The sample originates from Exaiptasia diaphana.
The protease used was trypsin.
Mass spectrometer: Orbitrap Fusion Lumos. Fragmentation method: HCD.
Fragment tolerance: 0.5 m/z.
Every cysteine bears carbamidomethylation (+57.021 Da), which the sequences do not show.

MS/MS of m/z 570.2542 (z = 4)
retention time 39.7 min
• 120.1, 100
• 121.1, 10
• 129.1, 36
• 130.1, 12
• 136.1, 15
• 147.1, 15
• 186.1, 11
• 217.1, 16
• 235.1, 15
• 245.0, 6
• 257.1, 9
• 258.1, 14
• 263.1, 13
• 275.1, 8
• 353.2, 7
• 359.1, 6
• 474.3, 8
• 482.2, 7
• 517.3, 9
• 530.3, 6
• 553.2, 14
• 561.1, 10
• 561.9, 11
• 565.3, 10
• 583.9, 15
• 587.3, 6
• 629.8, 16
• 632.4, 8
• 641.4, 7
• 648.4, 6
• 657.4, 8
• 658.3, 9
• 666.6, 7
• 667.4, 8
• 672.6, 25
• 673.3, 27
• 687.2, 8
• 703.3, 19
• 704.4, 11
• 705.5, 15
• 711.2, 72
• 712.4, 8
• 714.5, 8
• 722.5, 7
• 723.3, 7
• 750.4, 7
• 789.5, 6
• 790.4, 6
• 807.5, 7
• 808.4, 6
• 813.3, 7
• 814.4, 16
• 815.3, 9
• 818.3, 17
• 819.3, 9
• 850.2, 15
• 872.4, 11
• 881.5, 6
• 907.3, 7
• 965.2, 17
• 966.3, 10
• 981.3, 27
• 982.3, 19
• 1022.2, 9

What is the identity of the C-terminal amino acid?
Lysine, i.e. K.

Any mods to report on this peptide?
None.

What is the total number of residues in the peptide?
Number of residues: 19.

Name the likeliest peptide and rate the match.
{"FDEGRNDYDGKYDADEIQK": 0.99}

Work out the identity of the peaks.
120.1 -> imm F; 711.2 -> y18 3+ or b18 3+; 129.1 -> y1-H2O; 981.3 -> y8; 703.3 -> y6; 982.3 -> y8 13C; 818.3 -> y7; 629.8 -> y16 3+; 583.9 -> y10 2+; 147.1 -> y1; 235.1 -> a2; 136.1 -> imm Y; 258.1 -> y2-NH3; 263.1 -> b2; 704.4 -> y6 13C; 872.4 -> b15-H2O 2+; 819.3 -> y7 13C; 257.1 -> y2-H2O; 517.3 -> y4; 275.1 -> y2; 641.4 -> y11 2+; 245.0 -> b2-H2O; 881.5 -> b15 2+; 587.3 -> b5-H2O

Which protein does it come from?
Protein disulfide-isomerase (A0A913X8F3), residues 205 to 223.

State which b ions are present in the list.
b2 and b15.

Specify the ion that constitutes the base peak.
The peak at m/z 120.1 is assigned to imm F, which represents the immonium ion of phenylalanine.

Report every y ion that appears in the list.
y1, y2, y4, y6, y7, y8, y10, y11 and y16.